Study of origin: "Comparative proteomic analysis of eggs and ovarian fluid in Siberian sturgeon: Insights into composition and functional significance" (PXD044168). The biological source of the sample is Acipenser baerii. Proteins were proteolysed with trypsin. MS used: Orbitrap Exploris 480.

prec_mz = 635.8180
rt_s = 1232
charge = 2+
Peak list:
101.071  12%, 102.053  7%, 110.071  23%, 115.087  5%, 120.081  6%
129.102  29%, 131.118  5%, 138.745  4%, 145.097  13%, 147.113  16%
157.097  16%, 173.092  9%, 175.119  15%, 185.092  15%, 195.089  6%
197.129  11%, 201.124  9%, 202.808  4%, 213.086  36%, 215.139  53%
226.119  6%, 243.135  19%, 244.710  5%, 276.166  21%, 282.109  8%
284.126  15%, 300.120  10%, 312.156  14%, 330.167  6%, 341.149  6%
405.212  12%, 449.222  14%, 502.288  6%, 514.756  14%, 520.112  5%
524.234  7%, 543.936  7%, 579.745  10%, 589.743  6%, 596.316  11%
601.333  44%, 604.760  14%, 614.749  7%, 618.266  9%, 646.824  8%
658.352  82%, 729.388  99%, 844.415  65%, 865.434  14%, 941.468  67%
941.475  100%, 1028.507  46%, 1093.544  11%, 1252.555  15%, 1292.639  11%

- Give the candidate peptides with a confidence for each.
    ELSPDAGPVETR, firm

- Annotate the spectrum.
  - int SP-CO, 157.10
- y1, 175.12
- int SP, 185.09
- int PV, 197.13
- int LS, 201.12
- int PD, 213.09
- a2, 215.14
- int AGP, 226.12
- b2, 243.14
- y2, 276.17
- int SPD-H2O, 282.11
- int PDA, 284.13
- int SPD, 300.12
- b3-H2O, 312.16
- b3, 330.17
- int PDAG, 341.15
- y3, 405.21
- y10++, 514.76
- b5-H2O, 524.23
- y5, 601.33
- y6, 658.35
- y7, 729.39
- y8, 844.42
- y9, 941.47
- y10, 1028.51

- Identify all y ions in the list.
  y1, y2, y3, y5, y6, y7, y8, y9 and y10.

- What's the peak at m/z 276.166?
  The m/z 276.166 peak is y2, meaning the last 2 residues (TR), charge 1+.

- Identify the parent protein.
  Mitochondrial import receptor subunit TOM22 homolog (AOXY_G27221, A0AAD8CR92, Acipenser oxyrinchus), residues 6 to 17.

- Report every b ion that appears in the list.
  b2 and b3.